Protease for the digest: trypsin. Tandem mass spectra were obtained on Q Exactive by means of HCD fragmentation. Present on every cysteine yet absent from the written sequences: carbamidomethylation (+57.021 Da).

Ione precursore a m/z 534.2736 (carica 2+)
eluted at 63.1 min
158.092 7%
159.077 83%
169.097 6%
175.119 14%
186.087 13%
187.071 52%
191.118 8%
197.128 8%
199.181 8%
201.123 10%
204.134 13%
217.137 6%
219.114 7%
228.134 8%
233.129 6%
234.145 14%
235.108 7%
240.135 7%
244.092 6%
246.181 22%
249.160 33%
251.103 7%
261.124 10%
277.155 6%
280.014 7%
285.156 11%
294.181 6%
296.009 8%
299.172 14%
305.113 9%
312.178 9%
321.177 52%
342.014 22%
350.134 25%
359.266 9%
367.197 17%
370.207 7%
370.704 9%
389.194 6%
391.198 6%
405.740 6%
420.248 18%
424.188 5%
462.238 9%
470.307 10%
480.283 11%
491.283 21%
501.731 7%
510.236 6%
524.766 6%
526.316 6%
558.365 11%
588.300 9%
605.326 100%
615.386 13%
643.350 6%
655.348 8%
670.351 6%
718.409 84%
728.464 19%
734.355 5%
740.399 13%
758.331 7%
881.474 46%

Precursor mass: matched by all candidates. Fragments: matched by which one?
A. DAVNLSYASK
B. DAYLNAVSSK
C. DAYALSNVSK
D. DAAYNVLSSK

Option B. Matching the b and y ions to the spectrum gives 3 for A, 9 for B, 5 for C and 4 for D.

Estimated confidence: very strong, 99%
Interpreted peaks:
* 234.145 = y2
* 321.177 = y3
* 420.248 = y4
* 491.283 = y5
* 605.326 = y6
* 718.409 = y7
* 881.474 = y8
* 187.071 = b2
* 350.134 = b3
* 588.300 = y6-NH3
* 159.077 = a2
* 158.092 = int. NA-CO
* 186.087 = int. NA
* 228.134 = int. LN
* 235.108 = int. AY
* 249.160 = int. YL-CO
* 277.155 = int. YL
* 285.156 = int. NAV
* 299.172 = int. LNA
* 391.198 = int. YLN
* 462.238 = int. AYLN